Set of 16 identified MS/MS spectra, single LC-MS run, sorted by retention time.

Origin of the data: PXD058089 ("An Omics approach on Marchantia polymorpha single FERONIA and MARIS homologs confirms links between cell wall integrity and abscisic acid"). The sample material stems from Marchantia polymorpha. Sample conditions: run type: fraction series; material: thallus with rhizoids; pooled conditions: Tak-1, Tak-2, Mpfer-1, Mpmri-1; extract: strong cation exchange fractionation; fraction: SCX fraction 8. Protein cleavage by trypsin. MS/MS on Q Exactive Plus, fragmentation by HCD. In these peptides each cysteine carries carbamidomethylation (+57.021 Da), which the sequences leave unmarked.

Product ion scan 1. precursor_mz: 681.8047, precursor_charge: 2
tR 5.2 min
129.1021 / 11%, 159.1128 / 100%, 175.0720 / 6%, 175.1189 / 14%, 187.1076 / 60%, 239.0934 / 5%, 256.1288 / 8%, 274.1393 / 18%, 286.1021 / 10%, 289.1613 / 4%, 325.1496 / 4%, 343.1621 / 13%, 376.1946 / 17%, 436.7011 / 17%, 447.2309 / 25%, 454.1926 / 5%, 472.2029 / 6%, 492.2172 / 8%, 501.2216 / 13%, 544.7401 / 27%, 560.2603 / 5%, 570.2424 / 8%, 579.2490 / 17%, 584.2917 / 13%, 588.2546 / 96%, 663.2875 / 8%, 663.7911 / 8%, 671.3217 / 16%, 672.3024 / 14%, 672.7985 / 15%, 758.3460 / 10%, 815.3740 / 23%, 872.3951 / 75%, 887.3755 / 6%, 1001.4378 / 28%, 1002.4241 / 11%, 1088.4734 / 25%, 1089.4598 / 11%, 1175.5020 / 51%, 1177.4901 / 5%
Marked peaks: y(1)+ +R (175.1189); y(2)+ +N (289.1613); y(3)+ +S (376.1946); y(4)+ +A (447.2309); y(5)+ +H (584.2917); y(6)+ +S (671.3217); y(7)+ +S (758.3460); y(8)+ +G (815.3740); y(9)+ +G (872.3951); y(9)++ (436.7011); y(10)+ +E (1001.4378); y(10)++ (501.2216); y(11)+ +S (1088.4734); y(11)++ (544.7401); y(12)+ +S (1175.5020); y(12)++ (588.2546); b(2)+ +SV (187.1076); b(3)+ +S (274.1393); y(10)-H2O++ (492.2172); y(12)-H2O++ (579.2490); b(3)-H2O+ (256.1288); b(4)-H2O+ (343.1621); b(5)-H2O+ (472.2029); a(2)+ (159.1128); p-H2O++ (672.3024); int SS (175.0720); p-H2O++ M+1 (672.7985)
Candidates, best first:
1. SVSSEGGSSHASNR isolated at M+1 | 99%

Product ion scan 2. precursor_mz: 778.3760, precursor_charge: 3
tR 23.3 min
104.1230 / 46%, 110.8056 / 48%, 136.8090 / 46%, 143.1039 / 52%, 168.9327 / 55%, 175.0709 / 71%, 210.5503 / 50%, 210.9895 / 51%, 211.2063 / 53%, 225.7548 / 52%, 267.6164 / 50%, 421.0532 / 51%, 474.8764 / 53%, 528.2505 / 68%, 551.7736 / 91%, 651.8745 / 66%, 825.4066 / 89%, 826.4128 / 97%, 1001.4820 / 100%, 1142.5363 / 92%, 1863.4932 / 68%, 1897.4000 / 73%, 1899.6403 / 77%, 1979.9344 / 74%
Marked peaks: y(7)+ (825.4066); y(9)++ +TE (528.2505); y(10)+ +S (1142.5363); b(2)+ +SS (175.0709); b(10)+ (1001.4820); b(11)++ +T (551.7736); y(7)+ M+1 (826.4128)
Candidates, best first:
1. SSVSRPATTNTSSTEGNYESKK isolated at M+2 | 90%

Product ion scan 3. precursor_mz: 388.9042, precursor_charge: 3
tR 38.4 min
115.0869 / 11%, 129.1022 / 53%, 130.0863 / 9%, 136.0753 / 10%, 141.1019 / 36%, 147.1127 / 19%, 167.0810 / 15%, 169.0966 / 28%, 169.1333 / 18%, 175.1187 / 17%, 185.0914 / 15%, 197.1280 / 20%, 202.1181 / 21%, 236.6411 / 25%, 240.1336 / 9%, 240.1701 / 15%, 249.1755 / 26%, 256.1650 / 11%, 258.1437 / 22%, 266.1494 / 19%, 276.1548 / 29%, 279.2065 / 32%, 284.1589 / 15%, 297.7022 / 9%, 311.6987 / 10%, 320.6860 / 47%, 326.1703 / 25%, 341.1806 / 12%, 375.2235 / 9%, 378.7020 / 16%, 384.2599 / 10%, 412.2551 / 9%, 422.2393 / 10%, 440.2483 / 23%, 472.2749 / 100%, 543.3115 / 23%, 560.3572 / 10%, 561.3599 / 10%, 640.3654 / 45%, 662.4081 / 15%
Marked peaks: y(1)+ +K (147.1127); y(2)+ +E (276.1548); y(3)+ +V (375.2235); y(4)+ +P (472.2749); y(4)++ (236.6411); y(5)+ +A (543.3115); y(6)+ +P (640.3654); y(6)++ (320.6860); b(6)++ (311.6987); y(1)-H2O+ (129.1022); y(1)-NH3+ (130.0863); y(2)-H2O+ (258.1437); int PAP (266.1494); int PSV (284.1589); int PVE (326.1703); int KPSV (412.2551)
Candidates, best first:
1. IKPSVPAPVEK | 99%

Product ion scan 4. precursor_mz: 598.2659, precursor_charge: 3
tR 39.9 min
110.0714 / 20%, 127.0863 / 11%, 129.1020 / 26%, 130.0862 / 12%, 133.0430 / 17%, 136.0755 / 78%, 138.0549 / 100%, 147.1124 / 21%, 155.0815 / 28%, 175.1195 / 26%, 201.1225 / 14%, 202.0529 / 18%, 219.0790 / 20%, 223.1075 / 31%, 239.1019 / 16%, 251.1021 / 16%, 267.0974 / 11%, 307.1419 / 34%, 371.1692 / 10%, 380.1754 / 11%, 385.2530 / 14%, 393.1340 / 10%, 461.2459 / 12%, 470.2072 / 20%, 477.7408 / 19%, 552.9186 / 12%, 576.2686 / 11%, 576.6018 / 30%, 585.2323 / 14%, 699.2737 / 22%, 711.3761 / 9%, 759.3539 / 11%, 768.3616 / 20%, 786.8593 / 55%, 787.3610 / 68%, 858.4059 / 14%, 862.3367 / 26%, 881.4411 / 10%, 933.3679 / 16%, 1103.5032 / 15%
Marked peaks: y(1)+ +K (147.1124); y(2)+ +C (307.1419); y(3)+ +Y (470.2072); y(4)+ +D (585.2323); y(5)+ +N (699.2737); y(6)+ +Y (862.3367); y(7)+ +A (933.3679); y(13)++ (786.8593); b(2)+ +AM(+15.99) (219.0790); b(7)++ (380.1754); b(8)+ +V (858.4059); y(1)-H2O+ (129.1020); y(1)-NH3+ (130.0862); b(2)-CH4SO+ (155.0815); b(7)-H2O++ (371.1692); p-CH4SO+++ (576.2686); C(cam) immonium (133.0430); Y immonium (136.0755); p-CH4SO+++ M+1 (576.6018); y(13)++ M+1 (787.3610)
Candidates, best first:
1. AM(+15.99)GERPTVAYNDYCK isolated at M+2 | 99%

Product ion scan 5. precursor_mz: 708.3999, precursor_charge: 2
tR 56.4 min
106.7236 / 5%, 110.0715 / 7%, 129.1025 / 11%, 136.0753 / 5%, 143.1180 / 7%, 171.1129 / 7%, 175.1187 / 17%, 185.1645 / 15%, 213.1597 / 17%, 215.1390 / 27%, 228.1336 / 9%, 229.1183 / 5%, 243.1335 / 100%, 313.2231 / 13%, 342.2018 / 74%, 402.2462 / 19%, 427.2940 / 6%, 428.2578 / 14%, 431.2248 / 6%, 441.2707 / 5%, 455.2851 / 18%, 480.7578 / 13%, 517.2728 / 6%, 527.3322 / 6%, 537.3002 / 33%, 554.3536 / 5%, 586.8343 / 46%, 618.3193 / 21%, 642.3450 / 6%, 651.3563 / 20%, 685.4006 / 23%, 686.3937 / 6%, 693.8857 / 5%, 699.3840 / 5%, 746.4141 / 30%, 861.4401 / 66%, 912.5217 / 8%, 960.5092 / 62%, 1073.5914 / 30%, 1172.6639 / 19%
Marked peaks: y(1)+ +R (175.1187); y(3)+ +NL (402.2462); y(4)+ +D (517.2728); y(5)+ +T (618.3193); y(6)+ +K (746.4141); y(7)+ +D (861.4401); y(7)++ (431.2248); y(8)+ +V (960.5092); y(8)++ (480.7578); y(9)+ +L (1073.5914); y(9)++ (537.3002); y(10)+ +V (1172.6639); y(10)++ (586.8343); y(11)++ +E (651.3563); b(2)+ +IE (243.1335); b(3)+ +V (342.2018); b(4)+ +L (455.2851); b(5)+ +V (554.3536); y(11)-H2O++ (642.3450); a(2)+ (215.1390); a(4)+ (427.2940); p-NH3++ (699.3840); int VL-CO (185.1645); int VL (213.1597); int NL (228.1336); int EV (229.1183); int EVLV (441.2707)
Candidates, best first:
1. IEVLVDKTDNLR isolated at M+1 | 99%

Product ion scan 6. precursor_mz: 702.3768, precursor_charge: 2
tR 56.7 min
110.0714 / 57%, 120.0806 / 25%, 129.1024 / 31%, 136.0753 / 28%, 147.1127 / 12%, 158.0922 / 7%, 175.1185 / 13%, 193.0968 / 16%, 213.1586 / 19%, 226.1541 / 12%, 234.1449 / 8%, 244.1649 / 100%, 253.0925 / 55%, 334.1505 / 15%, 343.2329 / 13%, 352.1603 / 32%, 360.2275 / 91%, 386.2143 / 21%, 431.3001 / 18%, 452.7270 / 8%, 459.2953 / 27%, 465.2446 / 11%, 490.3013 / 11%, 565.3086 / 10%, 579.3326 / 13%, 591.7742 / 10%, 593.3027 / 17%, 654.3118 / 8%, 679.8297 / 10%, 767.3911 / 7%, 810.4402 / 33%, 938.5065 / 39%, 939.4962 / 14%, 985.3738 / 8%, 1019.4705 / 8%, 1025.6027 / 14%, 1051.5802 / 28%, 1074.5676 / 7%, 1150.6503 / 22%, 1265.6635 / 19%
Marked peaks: y(1)+ +R (175.1185); y(3)+ +NP (386.2143); y(7)+ (810.4402); y(9)+ +GA (938.5065); y(10)+ +L (1051.5802); y(11)+ +V (1150.6503); b(2)+ +HD (253.0925); b(3)+ +V (352.1603); b(4)+ +L (465.2446); b(6)+ +GA (593.3027); y(1)-NH3+ (158.0922); b(3)-H2O+ (334.1505); a(6)+ (565.3086); int VL (213.1586); H immonium (110.0714)
Candidates, best first:
1. HDVLGAPVIDNPR isolated at M+1 | 99%

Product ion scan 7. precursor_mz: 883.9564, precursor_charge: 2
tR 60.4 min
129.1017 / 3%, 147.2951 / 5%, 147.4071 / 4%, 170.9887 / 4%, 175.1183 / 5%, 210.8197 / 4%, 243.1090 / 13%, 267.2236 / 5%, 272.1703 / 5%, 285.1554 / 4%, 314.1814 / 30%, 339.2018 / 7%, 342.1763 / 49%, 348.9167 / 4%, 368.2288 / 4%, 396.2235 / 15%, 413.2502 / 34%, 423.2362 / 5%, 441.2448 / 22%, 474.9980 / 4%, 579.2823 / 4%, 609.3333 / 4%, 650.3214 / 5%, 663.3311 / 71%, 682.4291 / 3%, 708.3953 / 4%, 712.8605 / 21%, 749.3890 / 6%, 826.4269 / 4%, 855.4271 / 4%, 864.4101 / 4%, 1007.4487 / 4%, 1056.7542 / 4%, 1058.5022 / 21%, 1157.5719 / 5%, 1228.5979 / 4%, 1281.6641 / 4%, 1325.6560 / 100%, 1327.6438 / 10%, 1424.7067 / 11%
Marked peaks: y(1)+ +R (175.1183); y(2)+ +P (272.1703); y(6)+ (650.3214); y(7)+ +V (749.3890); y(8)+ +D (864.4101); y(10)+ +GH (1058.5022); y(11)+ +V (1157.5719); y(11)++ (579.2823); y(12)+ +A (1228.5979); y(13)+ +P (1325.6560); y(13)++ (663.3311); y(14)+ +V (1424.7067); y(14)++ (712.8605); y(17)++ +AGV (826.4269); b(4)+ (243.1090); b(5)+ +V (342.1763); b(6)+ +V (441.2448); b(8)+ +PA (609.3333); b(9)+ +V (708.3953); b(6)-H2O+ (423.2362); a(5)+ (314.1814); a(6)+ (413.2502); int GAGV (285.1554)
Candidates, best first:
1. GGAGVVPAVGHDVGGYTPR isolated at M+1 | 99%

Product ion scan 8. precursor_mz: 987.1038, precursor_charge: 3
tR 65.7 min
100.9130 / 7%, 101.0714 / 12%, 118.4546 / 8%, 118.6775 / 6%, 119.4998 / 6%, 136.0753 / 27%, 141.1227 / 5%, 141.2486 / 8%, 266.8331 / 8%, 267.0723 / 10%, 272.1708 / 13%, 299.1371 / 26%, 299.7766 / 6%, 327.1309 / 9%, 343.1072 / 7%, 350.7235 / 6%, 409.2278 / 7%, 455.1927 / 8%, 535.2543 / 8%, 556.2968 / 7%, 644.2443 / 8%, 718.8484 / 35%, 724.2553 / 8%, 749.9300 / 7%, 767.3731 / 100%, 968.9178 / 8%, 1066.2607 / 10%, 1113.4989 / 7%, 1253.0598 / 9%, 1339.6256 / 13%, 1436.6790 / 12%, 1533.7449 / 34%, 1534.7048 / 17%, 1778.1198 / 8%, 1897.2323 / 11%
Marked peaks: y(2)+ +PR (272.1708); y(3)+ +H (409.2278); y(4)+ +F (556.2968); y(11)+ (1339.6256); y(12)+ +P (1436.6790); y(12)++ (718.8484); y(13)+ +P (1533.7449); y(13)++ (767.3731); b(2)+ +YY (327.1309); b(3)+ +Q (455.1927); a(2)+ (299.1371); Q immonium (101.0714); Y immonium (136.0753)
Candidates, best first:
1. YYQAGSSEM(+15.99)YGATPPPQDENTVFHPR isolated at M+1 | 90%

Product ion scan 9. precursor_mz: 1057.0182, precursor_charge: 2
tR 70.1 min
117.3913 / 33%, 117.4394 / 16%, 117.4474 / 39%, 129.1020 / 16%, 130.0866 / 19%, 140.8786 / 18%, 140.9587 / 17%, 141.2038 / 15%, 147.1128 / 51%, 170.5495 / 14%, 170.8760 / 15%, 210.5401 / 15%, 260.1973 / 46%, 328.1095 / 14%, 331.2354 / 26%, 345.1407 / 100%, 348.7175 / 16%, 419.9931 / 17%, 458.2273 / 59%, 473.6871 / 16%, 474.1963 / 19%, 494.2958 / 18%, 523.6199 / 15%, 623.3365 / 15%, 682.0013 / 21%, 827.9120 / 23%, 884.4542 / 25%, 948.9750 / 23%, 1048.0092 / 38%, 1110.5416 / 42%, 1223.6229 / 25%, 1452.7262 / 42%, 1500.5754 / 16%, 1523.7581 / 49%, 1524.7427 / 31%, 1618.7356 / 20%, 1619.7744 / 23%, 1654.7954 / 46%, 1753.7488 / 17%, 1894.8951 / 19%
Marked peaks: y(1)+ +K (147.1128); y(2)+ +L (260.1973); y(3)+ +A (331.2354); y(4)+ +Y (494.2958); y(5)+ +E (623.3365); y(9)+ (1110.5416); y(10)+ +I (1223.6229); y(12)+ +TQ (1452.7262); y(13)+ +A (1523.7581); y(14)+ +M (1654.7954); y(14)++ (827.9120); y(15)++ +I (884.4542); y(16)++ +E (948.9750); b(3)+ +TNE (345.1407); b(4)+ +I (458.2273); b(14)+ (1618.7356); y(1)-H2O+ (129.1020); y(1)-NH3+ (130.0866); b(3)-NH3+ (328.1095); p-NH3++ (1048.0092)
Candidates, best first:
1. TNEIMATQISERDEYALK isolated at M+1 | 99%

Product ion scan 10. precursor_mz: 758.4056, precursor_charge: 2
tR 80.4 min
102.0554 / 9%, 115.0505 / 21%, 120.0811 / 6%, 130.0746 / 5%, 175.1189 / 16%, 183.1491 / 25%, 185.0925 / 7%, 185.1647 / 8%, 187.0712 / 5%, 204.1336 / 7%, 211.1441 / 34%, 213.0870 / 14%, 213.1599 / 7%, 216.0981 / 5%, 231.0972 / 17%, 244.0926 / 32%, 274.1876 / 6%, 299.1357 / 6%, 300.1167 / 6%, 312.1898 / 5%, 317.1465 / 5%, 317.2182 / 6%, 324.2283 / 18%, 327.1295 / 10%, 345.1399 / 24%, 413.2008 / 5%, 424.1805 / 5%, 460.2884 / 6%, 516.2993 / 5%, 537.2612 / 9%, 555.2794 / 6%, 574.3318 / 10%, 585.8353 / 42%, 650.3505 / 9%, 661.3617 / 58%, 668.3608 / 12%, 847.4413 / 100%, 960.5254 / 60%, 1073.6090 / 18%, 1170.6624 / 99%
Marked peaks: y(1)+ +R (175.1189); y(2)+ +V (274.1876); y(4)+ +SV (460.2884); y(5)+ +N (574.3318); y(6)+ +S (661.3617); y(7)+ +W (847.4413); y(8)+ +L (960.5254); y(9)+ +L (1073.6090); y(10)+ +P (1170.6624); y(10)++ (585.8353); b(2)+ +GG (115.0505); b(3)+ +E (244.0926); b(4)+ +T (345.1399); b(6)+ +PL (555.2794); b(7)+ +L (668.3608); b(4)-H2O+ (327.1295); b(5)-H2O+ (424.1805); b(6)-H2O+ (537.2612); b(7)-H2O+ (650.3505); a(3)+ (216.0981); a(4)+ (317.1465); int PL-CO (183.1491); int GE (187.0712); int PL (211.1441); int ET-H2O (213.0870); int ET (231.0972); int TPL (312.1898); int PLL (324.2283); E immonium (102.0554)
Candidates, best first:
1. GGETPLLWSNSVVR isolated at M+1 | 99%

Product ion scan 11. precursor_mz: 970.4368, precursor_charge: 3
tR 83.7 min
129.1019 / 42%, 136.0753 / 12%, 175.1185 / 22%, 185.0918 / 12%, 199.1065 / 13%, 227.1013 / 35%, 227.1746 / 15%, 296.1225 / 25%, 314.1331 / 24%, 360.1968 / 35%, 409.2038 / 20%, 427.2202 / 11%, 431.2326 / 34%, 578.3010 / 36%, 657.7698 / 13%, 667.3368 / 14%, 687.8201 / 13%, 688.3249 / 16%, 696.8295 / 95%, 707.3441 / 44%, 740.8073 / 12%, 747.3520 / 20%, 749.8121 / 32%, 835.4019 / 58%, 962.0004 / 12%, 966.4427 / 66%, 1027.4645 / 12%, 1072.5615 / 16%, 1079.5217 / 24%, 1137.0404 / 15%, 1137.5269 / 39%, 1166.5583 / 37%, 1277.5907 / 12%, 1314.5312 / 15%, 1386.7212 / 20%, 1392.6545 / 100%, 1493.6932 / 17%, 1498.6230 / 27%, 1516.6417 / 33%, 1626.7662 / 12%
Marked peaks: y(1)+ +R (175.1185); y(3)+ +GQ (360.1968); y(4)+ +A (431.2326); y(5)+ +F (578.3010); y(6)+ +E (707.3441); y(7)+ +Q (835.4019); y(8)+ +M (966.4427); y(9)+ +L (1079.5217); y(10)+ +S (1166.5583); y(12)+ +PE (1392.6545); y(12)++ (696.8295); y(13)+ +T (1493.6932); y(13)++ (747.3520); b(6)+ (667.3368); b(10)+ (1027.4645); b(13)+ +GDD (1314.5312); b(13)++ (657.7698); b(15)+ +TT (1516.6417); y(7)-H2O++ (409.2038); y(11)-H2O+ (1277.5907); y(12)-H2O++ (687.8201); b(15)-H2O+ (1498.6230); b(15)-H2O++ (749.8121); int TP (199.1065); int PE (227.1013); int PES-H2O (296.1225); int PES (314.1331); y(12)-H2O++ M+1 (688.3249)
Candidates, best first:
1. LSTVHEGSSEGDDTTPESLMQEFAGQR isolated at M+1 | 99%

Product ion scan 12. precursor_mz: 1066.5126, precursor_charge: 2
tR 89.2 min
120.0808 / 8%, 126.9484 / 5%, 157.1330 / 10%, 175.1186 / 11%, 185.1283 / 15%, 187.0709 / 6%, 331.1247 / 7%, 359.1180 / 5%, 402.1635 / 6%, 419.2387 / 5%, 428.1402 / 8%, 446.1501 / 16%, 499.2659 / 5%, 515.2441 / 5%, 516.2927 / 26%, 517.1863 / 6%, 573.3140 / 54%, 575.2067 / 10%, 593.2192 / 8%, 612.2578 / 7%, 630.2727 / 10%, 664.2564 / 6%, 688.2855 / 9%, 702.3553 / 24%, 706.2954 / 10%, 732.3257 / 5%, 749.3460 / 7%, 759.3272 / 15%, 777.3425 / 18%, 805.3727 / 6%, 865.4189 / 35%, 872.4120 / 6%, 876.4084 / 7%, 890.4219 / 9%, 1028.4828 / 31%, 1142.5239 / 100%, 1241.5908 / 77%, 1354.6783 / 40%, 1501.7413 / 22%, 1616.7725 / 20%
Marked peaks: y(1)+ +R (175.1186); y(3)+ +PF (419.2387); y(4)+ +P (516.2927); y(5)+ +G (573.3140); y(6)+ +E (702.3553); y(7)+ +Y (865.4189); y(8)+ +Y (1028.4828); y(9)+ +N (1142.5239); y(10)+ +V (1241.5908); y(11)+ +L (1354.6783); y(12)+ +F (1501.7413); y(13)+ +D (1616.7725); b(2)+ +IA (185.1283); b(6)+ (515.2441); b(7)+ +D (630.2727); b(8)+ +F (777.3425); b(9)+ +L (890.4219); y(4)-NH3+ (499.2659); b(7)-H2O+ (612.2578); b(8)-H2O+ (759.3272); b(9)-H2O+ (872.4120); a(2)+ (157.1330); a(8)+ (749.3460); int GE (187.0709); int SGGE (331.1247); int GGED (359.1180); F immonium (120.0808)
Candidates, best first:
1. IASGGEDFLVNYYEGPPFR isolated at M+1 | 99%

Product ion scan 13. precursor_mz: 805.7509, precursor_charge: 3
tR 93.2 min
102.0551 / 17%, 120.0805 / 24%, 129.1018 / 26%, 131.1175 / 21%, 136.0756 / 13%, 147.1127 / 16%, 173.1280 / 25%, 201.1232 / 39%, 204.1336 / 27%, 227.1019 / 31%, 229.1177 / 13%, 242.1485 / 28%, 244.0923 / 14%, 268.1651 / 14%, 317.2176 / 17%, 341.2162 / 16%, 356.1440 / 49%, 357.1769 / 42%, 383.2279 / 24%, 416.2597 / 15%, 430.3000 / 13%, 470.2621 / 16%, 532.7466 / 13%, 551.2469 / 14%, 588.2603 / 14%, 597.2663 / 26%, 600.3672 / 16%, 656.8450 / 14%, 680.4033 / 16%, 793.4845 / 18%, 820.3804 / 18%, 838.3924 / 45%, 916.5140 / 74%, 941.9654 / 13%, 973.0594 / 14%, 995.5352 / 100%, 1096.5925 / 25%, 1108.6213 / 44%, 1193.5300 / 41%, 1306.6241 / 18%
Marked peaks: y(1)+ +K (147.1127); y(2)+ +G (204.1336); y(3)+ +L (317.2176); y(4)+ +L (430.3000); y(6)+ +SY (680.4033); y(7)+ +L (793.4845); y(9)+ +N(+0.98)S (995.5352); y(10)+ +L (1108.6213); b(8)+ (838.3924); b(10)++ +PE (532.7466); b(11)+ +E (1193.5300); b(11)++ (597.2663); b(12)+ +L (1306.6241); y(1)-H2O+ (129.1018); b(8)-H2O+ (820.3804); b(11)-H2O++ (588.2603); int SI-CO (173.1280); int SI (201.1232); int PE (227.1019); int LN(+0.98) (229.1177); int PEE (356.1440); E immonium (102.0551); Y immonium (136.0756)
Candidates, best first:
1. SSIKDYGSPEELLN(+0.98)SLSYLLGK isolated at M+1 | 90%

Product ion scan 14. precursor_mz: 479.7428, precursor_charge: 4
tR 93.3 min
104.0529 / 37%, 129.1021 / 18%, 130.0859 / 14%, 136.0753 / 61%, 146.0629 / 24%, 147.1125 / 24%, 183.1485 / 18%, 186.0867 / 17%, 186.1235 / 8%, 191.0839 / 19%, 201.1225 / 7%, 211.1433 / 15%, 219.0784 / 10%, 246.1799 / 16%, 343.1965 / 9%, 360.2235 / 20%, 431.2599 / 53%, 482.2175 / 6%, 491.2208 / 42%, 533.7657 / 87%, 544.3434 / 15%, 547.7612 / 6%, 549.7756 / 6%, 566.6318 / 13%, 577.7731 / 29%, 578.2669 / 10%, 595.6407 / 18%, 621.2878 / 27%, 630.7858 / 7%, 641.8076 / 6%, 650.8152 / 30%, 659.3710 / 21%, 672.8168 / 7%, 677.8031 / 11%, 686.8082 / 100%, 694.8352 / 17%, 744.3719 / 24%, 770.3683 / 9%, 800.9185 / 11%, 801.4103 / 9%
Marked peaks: y(1)+ +K (147.1125); y(2)+ +V (246.1799); y(3)+ +N (360.2235); y(4)+ +A (431.2599); y(5)+ +I (544.3434); y(12)++ (694.8352); y(13)++ +V (744.3719); y(14)++ +L (800.9185); b(2)+ +MS (219.0784); y(1)-H2O+ (129.1021); y(1)-NH3+ (130.0859); y(3)-NH3+ (343.1965); a(2)+ (191.0839); M immonium (104.0529); Y immonium (136.0753)
Candidates, best first:
1. MSPLVSTLNLYDIANVK with a calcium ion in place of two protons (+37.947 Da); the site is not settled | 90%

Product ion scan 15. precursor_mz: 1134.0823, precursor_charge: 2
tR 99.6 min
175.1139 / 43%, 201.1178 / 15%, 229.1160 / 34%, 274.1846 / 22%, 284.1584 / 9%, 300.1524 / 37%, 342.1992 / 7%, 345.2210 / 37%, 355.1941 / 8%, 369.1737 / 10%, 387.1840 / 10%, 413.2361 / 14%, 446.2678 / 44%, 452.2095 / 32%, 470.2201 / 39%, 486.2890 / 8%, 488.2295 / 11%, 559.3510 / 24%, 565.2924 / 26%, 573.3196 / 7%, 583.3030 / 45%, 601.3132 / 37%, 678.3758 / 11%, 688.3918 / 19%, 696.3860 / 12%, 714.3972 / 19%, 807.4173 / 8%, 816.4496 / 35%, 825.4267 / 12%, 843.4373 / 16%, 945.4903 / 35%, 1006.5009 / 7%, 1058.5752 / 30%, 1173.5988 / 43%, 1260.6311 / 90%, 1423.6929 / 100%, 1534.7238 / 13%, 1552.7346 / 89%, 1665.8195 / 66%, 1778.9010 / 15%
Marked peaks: y(2)+ +VR (274.1846); y(3)+ +A (345.2210); y(4)+ +T (446.2678); y(5)+ +L (559.3510); y(6)+ +E (688.3918); y(7)+ +Q (816.4496); y(8)+ +E (945.4903); y(9)+ +L (1058.5752); y(10)+ +D (1173.5988); y(11)+ +S (1260.6311); y(12)+ +Y (1423.6929); y(13)+ +E (1552.7346); y(14)+ +L (1665.8195); y(15)+ +L (1778.9010); b(2)+ +DL (229.1160); b(3)+ +A (300.1524); b(4)+ +S (387.1840); b(5)+ +T (488.2295); b(6)+ +L (601.3132); b(7)+ +L (714.3972); b(8)+ +E (843.4373); b(9)+ +Y (1006.5009); y(13)-H2O+ (1534.7238); b(4)-H2O+ (369.1737); b(5)-H2O+ (470.2201); b(6)-H2O+ (583.3030); b(7)-H2O+ (696.3860); b(8)-H2O+ (825.4267); a(6)+ (573.3196)
Candidates, best first:
1. DLASTLLEYSDLEQELTAVR isolated at M+1 | 99%

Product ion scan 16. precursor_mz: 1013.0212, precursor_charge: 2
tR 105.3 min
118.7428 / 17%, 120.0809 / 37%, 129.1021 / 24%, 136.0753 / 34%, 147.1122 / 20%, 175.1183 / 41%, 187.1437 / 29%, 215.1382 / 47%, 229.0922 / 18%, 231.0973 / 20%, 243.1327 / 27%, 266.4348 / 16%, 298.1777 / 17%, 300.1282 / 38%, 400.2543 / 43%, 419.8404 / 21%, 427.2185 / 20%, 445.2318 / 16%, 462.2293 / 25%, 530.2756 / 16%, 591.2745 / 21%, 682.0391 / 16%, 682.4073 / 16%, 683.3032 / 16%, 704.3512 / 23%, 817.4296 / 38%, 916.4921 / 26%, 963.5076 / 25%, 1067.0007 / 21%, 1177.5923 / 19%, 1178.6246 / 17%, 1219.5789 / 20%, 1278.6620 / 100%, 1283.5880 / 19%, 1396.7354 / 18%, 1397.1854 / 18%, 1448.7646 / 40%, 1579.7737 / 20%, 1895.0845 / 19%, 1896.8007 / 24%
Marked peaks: y(1)+ +R (175.1183); y(4)+ +ATD (462.2293); y(5)+ +E (591.2745); y(6)+ +L (704.3512); y(7)+ +I (817.4296); y(8)+ +V (916.4921); y(11)+ +TNF (1278.6620); y(13)+ +GI (1448.7646); b(2)+ +TL (215.1382); b(4)+ +TE (445.2318); b(3)-H2O+ (298.1777); b(4)-H2O+ (427.2185); a(2)+ (187.1437); int TE (231.0973); int LE (243.1327); F immonium (120.0809)
Candidates, best first:
1. TLTEMGITNFVILEATDR isolated at M+1 | 99%